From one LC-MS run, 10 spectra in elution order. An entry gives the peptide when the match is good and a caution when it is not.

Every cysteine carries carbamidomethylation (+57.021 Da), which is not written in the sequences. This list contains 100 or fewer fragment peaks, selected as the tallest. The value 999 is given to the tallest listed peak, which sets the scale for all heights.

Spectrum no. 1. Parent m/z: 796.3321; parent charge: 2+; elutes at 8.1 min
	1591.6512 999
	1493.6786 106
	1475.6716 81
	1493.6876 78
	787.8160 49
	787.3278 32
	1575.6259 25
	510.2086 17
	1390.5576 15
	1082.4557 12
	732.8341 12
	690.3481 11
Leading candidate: VRSS[Phospho]PSGNTQSS[Phospho]PK (long shot); or VRSS[Phospho]PSGNTQS[Phospho]SPK (long shot); or VRS[Phospho]SPSGNTQSS[Phospho]PK (long shot); or VRSS[Phospho]PS[Phospho]GNTQSSPK (long shot)
The peaks do not settle the modification site.
Neutral mass: 1590.650 Da
Labelled peaks for the first candidate: 1082.4557 -> y10 | 510.2086 -> b4 | 787.3278 -> prec-H2O++ | 787.8160 -> prec-NH3++ | 1591.6512 -> prec

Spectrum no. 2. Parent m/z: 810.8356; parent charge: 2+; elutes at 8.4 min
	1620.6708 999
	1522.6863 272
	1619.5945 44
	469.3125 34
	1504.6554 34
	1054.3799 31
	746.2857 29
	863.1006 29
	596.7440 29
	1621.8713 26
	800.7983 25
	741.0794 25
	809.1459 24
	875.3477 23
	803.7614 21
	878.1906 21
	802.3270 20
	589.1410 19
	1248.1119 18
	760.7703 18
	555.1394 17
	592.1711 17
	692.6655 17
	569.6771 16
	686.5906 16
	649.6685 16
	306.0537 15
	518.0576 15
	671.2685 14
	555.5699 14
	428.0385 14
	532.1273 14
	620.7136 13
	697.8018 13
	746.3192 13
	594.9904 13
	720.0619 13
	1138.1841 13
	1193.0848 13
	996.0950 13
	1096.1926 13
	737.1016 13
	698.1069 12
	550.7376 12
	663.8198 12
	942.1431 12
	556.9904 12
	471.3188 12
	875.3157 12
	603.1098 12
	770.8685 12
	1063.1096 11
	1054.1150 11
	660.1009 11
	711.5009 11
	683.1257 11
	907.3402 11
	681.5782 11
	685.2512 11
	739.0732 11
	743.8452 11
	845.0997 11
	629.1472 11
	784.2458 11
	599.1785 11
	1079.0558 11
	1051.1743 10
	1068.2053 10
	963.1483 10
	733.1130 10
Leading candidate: RASEDT[Phospho]TSGS[Phospho]PPKK (long shot); or RASEDTT[Phospho]SGS[Phospho]PPKK (long shot); or RAS[Phospho]EDTTSGS[Phospho]PPKK (long shot); or RASEDTTS[Phospho]GS[Phospho]PPKK (long shot)
The peaks do not settle the modification site.
Neutral mass: 1619.657 Da
Labelled peaks for the first candidate: 469.3125 -> y4 | 1054.3799 -> b10-H3PO4 | 802.3270 -> prec-NH3++ | 1620.6708 -> prec

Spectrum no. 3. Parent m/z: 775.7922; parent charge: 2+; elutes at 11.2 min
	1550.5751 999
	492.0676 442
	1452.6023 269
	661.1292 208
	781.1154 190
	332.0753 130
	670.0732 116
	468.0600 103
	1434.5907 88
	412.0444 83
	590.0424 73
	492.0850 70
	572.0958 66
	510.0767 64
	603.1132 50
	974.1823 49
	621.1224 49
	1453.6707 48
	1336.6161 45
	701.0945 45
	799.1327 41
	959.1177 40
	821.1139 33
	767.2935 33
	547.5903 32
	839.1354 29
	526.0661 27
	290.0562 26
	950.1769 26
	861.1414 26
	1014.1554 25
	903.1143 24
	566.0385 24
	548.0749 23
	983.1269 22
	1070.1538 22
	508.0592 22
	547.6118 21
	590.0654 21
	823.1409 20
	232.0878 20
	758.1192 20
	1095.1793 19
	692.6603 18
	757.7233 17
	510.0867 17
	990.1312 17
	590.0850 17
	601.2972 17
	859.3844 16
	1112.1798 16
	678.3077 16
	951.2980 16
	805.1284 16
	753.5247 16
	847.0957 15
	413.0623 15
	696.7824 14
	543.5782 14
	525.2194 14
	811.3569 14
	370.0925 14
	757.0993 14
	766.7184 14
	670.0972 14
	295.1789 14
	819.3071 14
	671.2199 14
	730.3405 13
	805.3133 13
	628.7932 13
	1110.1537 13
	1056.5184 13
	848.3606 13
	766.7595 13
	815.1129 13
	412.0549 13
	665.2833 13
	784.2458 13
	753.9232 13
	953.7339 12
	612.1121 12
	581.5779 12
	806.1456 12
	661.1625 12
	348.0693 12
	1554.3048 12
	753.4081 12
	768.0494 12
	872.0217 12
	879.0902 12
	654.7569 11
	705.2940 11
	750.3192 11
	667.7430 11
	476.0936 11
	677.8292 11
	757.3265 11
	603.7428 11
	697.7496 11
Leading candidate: KT[Phospho]SQS[Phospho]EEEEAPR (toss-up); or KTS[Phospho]QS[Phospho]EEEEAPR (long shot); or KT[Phospho]S[Phospho]QSEEEEAPR (long shot)
The peaks do not settle the modification site.
Neutral mass: 1549.570 Da
Labelled peaks for the first candidate: 601.2972 -> y5 | 730.3405 -> y6 | 859.3844 -> y7 | 767.2935 -> prec-NH3++ | 1550.5751 -> prec

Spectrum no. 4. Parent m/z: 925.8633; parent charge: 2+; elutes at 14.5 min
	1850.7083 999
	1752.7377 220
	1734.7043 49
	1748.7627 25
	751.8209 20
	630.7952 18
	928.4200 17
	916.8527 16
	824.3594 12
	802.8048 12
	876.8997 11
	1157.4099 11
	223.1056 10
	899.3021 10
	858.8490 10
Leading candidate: SYDQSLSDSSSHS[Phospho]QDK (long shot); or SYDQSLSDSSS[Phospho]HSQDK (long shot); or SYDQSLSDS[Phospho]SSHSQDK (long shot); or SYDQSLS[Phospho]DSSSHSQDK (long shot)
The peaks do not settle the modification site.
Neutral mass: 1849.712 Da
Labelled peaks for the first candidate: 1157.4099 -> y10 | 751.8209 -> y14-H3PO4++ | 223.1056 -> a2 | 916.8527 -> prec-H2O++ | 1850.7083 -> prec

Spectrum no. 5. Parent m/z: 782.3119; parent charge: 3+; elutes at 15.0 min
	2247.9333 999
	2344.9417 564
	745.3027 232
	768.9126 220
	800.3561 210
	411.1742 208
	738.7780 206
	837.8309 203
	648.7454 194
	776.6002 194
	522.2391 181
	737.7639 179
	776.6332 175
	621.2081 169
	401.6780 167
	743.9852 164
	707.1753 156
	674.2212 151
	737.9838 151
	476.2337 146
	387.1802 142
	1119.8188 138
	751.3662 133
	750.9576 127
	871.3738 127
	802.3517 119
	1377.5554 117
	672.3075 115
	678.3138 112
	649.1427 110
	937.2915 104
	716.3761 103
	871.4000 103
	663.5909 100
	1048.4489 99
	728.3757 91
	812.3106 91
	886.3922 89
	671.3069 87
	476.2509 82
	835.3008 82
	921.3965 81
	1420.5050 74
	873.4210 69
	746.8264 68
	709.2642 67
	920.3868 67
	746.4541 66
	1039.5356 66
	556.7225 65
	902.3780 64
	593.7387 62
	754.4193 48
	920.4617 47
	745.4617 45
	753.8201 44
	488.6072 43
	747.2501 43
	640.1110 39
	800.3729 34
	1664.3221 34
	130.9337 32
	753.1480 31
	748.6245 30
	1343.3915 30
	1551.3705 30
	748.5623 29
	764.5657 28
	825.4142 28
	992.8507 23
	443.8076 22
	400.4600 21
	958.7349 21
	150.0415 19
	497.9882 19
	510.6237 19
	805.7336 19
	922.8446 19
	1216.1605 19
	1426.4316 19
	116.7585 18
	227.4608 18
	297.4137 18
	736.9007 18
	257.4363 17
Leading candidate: EREAANEAGDS[Phospho]SQDEAEDDVK (toss-up); or EREAANEAGDSS[Phospho]QDEAEDDVK (long shot)
The peaks do not settle the modification site.
Neutral mass: 2343.914 Da
Labelled peaks for the first candidate: 476.2337 -> y4 | 920.3868 -> y8 | 1048.4489 -> y9 | 709.2642 -> y12++ | 737.7639 -> y13++ | 671.3069 -> b6 | 800.3561 -> b7 | 871.4000 -> b8 | 835.3008 -> b15++ | 992.8507 -> b18++ | 902.3780 -> y8-H2O | 776.6332 -> prec-NH3+++

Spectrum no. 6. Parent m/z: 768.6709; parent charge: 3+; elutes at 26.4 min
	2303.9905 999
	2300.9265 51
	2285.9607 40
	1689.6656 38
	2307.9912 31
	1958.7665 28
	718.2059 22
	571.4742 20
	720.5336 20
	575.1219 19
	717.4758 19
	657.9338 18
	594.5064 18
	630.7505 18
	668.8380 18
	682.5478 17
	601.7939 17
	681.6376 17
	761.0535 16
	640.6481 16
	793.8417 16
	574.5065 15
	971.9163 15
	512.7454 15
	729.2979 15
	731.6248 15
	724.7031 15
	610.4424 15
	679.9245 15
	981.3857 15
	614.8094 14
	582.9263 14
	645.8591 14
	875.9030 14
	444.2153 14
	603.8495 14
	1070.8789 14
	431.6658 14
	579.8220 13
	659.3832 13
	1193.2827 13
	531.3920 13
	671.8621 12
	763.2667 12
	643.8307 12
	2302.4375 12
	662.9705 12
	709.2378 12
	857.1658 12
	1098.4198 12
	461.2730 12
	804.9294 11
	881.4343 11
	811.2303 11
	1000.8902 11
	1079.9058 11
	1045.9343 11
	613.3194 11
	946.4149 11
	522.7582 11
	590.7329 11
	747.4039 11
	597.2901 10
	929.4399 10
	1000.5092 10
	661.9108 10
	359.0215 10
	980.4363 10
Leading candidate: SKEEY[Phospho]QQTWYHEGPNSLK (likely); or S[Phospho]KEEYQQTWYHEGPNSLK (long shot)
The peaks do not settle the modification site.
Neutral mass: 2302.991 Da
Labelled peaks for the first candidate: 461.2730 -> y4 | 881.4343 -> y8 | 522.7582 -> y9++ | 980.4363 -> y15++ | 630.7505 -> b9++ | 1689.6656 -> b12 | 971.9163 -> y15-NH3++ | 2303.9905 -> prec

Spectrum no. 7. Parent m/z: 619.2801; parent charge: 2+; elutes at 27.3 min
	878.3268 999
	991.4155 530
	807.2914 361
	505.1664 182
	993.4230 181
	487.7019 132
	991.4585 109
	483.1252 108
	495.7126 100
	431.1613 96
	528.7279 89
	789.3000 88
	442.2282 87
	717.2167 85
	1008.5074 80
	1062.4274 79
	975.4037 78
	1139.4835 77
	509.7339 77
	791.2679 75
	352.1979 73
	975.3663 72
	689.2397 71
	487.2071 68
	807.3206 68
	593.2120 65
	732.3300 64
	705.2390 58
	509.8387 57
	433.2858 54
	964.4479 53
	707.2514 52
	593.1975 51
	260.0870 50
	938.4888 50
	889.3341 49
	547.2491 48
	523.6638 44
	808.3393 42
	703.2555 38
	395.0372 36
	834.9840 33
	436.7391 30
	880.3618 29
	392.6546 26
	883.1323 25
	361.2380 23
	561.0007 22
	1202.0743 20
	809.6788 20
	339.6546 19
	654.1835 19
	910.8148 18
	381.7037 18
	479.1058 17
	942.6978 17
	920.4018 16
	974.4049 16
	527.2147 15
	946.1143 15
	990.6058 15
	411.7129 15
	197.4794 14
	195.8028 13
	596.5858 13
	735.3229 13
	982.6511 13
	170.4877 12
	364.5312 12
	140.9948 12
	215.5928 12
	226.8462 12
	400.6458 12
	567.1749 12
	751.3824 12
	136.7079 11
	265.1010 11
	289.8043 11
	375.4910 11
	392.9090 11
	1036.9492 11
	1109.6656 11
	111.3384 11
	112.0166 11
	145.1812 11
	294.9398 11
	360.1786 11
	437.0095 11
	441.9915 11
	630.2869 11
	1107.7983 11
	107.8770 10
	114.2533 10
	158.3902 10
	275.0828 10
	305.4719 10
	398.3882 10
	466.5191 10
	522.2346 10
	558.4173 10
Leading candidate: VFLATNSDY[Phospho]K (very likely)
Calculated monoisotopic mass: 1236.5428 Da | Mass error: +2.3 ppm | Neutral mass: 1236.546 Da
Labelled peaks: 505.1664 -> y3 | 807.2914 -> y6 | 878.3268 -> y7 | 991.4155 -> y8 | 431.1613 -> y7-NH3++ | 974.4049 -> y8-NH3 | 487.2071 -> y8-H2O++ | 487.7019 -> y8-NH3++

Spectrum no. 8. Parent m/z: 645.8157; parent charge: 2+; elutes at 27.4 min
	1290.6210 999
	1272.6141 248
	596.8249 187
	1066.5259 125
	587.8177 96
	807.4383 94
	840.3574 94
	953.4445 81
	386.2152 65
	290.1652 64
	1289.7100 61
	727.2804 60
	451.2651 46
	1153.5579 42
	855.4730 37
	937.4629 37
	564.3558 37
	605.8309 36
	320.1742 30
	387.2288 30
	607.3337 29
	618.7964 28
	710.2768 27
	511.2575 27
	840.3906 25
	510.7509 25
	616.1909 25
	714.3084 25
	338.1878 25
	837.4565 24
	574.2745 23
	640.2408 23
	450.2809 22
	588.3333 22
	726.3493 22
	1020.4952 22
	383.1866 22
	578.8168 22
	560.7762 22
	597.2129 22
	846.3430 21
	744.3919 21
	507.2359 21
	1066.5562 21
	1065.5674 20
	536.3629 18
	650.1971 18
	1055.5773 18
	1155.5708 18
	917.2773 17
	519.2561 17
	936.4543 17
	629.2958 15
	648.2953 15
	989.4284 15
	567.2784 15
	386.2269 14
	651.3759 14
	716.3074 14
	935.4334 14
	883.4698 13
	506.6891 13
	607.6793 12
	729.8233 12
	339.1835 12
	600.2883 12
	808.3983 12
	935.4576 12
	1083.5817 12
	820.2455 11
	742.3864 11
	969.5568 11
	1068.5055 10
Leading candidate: HSLLLSSS[Phospho]PNR (likely); or HSLLLSS[Phospho]SPNR (long shot)
The peaks do not settle the modification site.
Neutral mass: 1289.617 Da
Labelled peaks for the first candidate: 386.2152 -> y3 | 640.2408 -> y5 | 727.2804 -> y6 | 840.3574 -> y7 | 953.4445 -> y8 | 1066.5259 -> y9 | 1153.5579 -> y10 | 338.1878 -> b3 | 451.2651 -> b4 | 564.3558 -> b5 | 651.3759 -> b6 | 629.2958 -> y6-H3PO4 | 742.3864 -> y7-H3PO4 | 855.4730 -> y8-H3PO4 | 935.4334 -> y8-H2O | 1055.5773 -> y10-H3PO4 | 320.1742 -> b3-H2O | 807.4383 -> b8-H3PO4 | 596.8249 -> prec-H3PO4++ | 1290.6210 -> prec

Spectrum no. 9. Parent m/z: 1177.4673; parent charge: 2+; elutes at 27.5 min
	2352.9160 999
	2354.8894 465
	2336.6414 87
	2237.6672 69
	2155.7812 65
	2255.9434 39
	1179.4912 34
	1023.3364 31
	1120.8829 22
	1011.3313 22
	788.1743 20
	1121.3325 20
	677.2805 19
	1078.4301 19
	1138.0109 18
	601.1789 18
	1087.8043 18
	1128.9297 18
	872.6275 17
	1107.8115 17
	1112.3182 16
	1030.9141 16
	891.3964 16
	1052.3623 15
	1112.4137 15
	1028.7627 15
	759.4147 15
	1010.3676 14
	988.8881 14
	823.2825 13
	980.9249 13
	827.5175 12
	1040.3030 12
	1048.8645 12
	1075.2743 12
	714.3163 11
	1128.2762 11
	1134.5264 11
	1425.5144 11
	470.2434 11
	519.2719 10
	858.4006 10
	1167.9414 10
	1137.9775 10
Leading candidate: VVPGQFDDADS[Phospho]SDS[Phospho]ENRDLK (long shot); or VVPGQFDDADSS[Phospho]DS[Phospho]ENRDLK (long shot); or VVPGQFDDADS[Phospho]S[Phospho]DSENRDLK (long shot)
The peaks do not settle the modification site.
Neutral mass: 2352.920 Da
Labelled peaks for the first candidate: 1425.5144 -> y11 | 2155.7812 -> y18 | 858.4006 -> b8

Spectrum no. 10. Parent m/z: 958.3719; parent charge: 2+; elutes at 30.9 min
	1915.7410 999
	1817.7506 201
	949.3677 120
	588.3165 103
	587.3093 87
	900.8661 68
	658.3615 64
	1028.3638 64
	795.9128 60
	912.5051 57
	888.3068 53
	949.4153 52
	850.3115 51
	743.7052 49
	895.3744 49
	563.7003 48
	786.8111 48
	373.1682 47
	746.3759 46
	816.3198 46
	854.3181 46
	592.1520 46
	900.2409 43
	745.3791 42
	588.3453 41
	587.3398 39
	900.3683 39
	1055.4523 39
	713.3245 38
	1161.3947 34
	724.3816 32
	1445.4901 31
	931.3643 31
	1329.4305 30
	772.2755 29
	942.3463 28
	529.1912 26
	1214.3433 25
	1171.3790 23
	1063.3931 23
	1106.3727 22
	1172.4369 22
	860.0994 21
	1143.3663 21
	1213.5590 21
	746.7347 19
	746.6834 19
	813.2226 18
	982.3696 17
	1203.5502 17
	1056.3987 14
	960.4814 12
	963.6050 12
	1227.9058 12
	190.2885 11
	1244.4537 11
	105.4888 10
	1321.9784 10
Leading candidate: GESAADS[Phospho]DGWDSAPSDLR (likely); or GES[Phospho]AADSDGWDSAPSDLR (long shot)
The peaks do not settle the modification site.
Neutral mass: 1914.729 Da
Labelled peaks for the first candidate: 587.3093 -> y5 | 658.3615 -> y6 | 745.3791 -> y7 | 813.2226 -> b8 | 1171.3790 -> b11 | 1329.4305 -> b13 | 772.2755 -> b9-H3PO4 | 1143.3663 -> a11 | 949.3677 -> prec-H2O++ | 1915.7410 -> prec

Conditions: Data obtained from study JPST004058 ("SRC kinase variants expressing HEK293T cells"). Species: Homo sapiens. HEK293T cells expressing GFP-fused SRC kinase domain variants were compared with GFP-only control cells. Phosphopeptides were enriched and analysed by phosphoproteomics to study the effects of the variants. Recorded for this sample: strain: HEK293T; material: cell lysate; extract: TiO2 phosphopeptide enrichment. enzyme=trypsin.